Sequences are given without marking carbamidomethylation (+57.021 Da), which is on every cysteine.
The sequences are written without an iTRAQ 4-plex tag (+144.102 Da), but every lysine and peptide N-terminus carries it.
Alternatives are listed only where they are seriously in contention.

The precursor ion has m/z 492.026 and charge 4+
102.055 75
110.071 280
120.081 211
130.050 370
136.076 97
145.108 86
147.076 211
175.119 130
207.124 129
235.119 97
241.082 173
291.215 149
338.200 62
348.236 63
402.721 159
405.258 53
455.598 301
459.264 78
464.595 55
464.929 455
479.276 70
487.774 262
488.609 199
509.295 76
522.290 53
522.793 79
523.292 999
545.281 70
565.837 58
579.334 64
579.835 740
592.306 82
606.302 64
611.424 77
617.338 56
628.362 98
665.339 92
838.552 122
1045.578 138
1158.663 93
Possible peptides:
1. KEEELGALPHAILEQ [0.99]
Elemental formula: C82[13C]6H145N21[15N]2O27; Explained intensity: 67%; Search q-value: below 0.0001; Precursor neutral mass: 1964.075 Da; Residues the ladder does not order: K1-E3, I12-E14
Peaks accounted for: Imm-E at 102.055, Imm-H at 110.071, y1-17 at 130.050, cleaved tag at 145.108, y1 at 147.076, int(PH-28) at 207.124, int(PH) at 235.119, b3^2+ at 338.200, b4^2+ at 402.721, b5^2+ at 459.264, b10^3+ at 464.929, b6^2+ at 487.774, b11^3+ at 488.609, b7^2+ at 523.292, b8^2+ at 579.835, b9^2+ at 628.362, b7 at 1045.578, b8 at 1158.663

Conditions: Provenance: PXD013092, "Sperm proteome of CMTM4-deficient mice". The sample derives from Mus musculus. Protease used: trypsin. Spectra from Q Exactive.